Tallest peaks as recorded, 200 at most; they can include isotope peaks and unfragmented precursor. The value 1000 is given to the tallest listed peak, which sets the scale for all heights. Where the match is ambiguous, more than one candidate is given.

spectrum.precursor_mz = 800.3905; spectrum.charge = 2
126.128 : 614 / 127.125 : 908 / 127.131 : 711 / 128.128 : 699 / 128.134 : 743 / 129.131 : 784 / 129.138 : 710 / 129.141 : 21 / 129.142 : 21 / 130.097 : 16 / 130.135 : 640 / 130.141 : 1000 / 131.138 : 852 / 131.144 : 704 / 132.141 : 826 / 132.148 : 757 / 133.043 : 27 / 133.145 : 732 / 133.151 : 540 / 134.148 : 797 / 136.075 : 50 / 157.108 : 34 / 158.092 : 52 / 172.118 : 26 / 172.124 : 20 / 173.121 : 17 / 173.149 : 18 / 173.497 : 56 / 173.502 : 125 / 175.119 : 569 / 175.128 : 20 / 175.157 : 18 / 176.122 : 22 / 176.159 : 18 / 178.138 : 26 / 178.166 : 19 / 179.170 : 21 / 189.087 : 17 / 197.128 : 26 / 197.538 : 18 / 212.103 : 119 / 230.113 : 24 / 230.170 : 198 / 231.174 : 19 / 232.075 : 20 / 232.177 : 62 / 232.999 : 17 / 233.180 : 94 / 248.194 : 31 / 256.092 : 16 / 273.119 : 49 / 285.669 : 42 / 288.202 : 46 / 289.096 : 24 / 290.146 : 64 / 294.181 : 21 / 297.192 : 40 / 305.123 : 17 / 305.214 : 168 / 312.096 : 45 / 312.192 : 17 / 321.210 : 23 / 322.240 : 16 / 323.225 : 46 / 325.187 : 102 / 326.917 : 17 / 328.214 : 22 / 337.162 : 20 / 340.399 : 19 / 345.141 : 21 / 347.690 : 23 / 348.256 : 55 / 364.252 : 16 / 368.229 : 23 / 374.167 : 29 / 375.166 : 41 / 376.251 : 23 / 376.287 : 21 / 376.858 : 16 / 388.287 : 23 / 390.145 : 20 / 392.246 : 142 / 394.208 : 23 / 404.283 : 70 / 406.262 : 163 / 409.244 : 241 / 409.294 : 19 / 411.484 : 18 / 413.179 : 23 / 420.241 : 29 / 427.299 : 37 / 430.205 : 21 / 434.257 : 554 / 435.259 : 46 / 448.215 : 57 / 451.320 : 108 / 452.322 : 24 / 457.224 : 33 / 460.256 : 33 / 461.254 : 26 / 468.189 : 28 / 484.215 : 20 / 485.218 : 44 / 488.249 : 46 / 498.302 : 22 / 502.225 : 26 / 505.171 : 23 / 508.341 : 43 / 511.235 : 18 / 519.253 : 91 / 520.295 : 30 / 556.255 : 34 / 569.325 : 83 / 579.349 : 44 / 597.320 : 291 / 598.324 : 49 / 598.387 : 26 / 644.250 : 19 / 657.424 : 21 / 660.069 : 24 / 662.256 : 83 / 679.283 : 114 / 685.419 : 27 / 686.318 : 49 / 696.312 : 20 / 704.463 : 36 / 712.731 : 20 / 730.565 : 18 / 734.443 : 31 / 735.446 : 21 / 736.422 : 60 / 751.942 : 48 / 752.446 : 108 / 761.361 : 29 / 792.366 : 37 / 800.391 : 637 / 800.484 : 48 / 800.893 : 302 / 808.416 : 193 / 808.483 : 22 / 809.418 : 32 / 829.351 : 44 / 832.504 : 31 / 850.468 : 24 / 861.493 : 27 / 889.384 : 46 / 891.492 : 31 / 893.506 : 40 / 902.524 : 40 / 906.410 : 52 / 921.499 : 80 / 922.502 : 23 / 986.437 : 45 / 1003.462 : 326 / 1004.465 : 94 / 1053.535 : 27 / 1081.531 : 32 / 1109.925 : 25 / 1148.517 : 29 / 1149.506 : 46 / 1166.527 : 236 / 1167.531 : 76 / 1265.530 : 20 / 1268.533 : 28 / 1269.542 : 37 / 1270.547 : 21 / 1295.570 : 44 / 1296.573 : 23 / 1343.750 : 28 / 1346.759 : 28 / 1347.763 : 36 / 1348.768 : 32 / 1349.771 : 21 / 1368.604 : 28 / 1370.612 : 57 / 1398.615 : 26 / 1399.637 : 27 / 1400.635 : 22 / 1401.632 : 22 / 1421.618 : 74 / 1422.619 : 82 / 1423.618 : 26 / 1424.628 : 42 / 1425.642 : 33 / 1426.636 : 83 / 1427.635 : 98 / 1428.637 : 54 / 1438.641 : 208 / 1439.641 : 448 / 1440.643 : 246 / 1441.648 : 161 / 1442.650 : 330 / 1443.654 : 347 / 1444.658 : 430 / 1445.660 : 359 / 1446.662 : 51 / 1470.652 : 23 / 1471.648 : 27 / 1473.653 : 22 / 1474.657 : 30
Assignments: 175.119 = y_1 +R, 290.146 = y_2 +D, 448.215 = y_4 +GT, 519.253 = y_5 +A, 679.283 = y_6 +C[Carbamidomethyl], 792.366 = y_7 +I, 906.410 = y_8 +N, 1003.462 = y_9 +P, 1166.527 = y_10 +Y, 434.257 = b_1 +[TMTpro]-E, 597.320 = b_2 +Y, 808.416 = b_4 +PN, 921.499 = b_5 +I, 1081.531 = b_6 +C[Carbamidomethyl], 157.108 = y_1-H2O, 158.092 = y_1-NH3, 273.119 = y_2-NH3, 374.167 = y_3-NH3, 430.205 = y_4-H2O, 502.225 = y_5-NH3, 662.256 = y_6-NH3, 889.384 = y_8-NH3, 986.437 = y_9-NH3, 1148.517 = y_10-H2O, 1149.506 = y_10-NH3, 406.262 = a_1, 569.325 = a_2, 893.506 = a_5, 1053.535 = a_6, 800.391 = precursor++, 212.103 = int AGT-H2O, 230.113 = int AGT, 289.096 = int C[Carbamidomethyl]AG, 325.187 = int PNI, 345.141 = int AGTD, 375.166 = int YPN, 390.145 = int C[Carbamidomethyl]AGT, 485.218 = int PNIC[Carbamidomethyl], 488.249 = int YPNI, 556.255 = int PNIC[Carbamidomethyl]A, 133.043 = imm. C(cam), 136.075 = imm. Y, 305.214 = intact tag, 126.128 = reporter ion, 127.125 = reporter ion, 127.131 = reporter ion, 128.128 = reporter ion, 128.134 = reporter ion, 129.131 = reporter ion, 129.138 = reporter ion, 129.141 = reporter ion, 129.142 = reporter ion, 130.135 = reporter ion, 130.141 = reporter ion, 131.138 = reporter ion, 131.144 = reporter ion, 132.141 = reporter ion, 132.148 = reporter ion, 133.145 = reporter ion, 133.151 = reporter ion, 134.148 = reporter ion, 176.122 = y_1 iso1, 435.259 = b_1 iso1, 598.324 = b_2 iso1, 800.893 = precursor++ iso1, 809.418 = b_4 iso1, 922.502 = b_5 iso1, 1004.465 = y_9 iso1, 1167.531 = y_10 iso1
Peptide: [TMTpro]-EYPNIC[Carbamidomethyl]AGTDR, confident
Modifications: a TMTpro tag on the N-terminus and carbamidomethylation on C6
Formula: C61[13C]7H107N17[15N]2O23S
Calculated mass: 1598.7683 Da
Share of listed intensity explained: 71%
Bond coverage: 9 of 10
Taxon: Rattus norvegicus
Precursor neutral mass: 1598.766 Da
Order not shown by the fragments: G8-T9

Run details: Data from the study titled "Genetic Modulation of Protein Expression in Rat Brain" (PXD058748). Sample origin: Rattus norvegicus. Digestion enzyme: trypsin. The peptide ions were fragmented by HCD; the mass spectrometer was Orbitrap Fusion.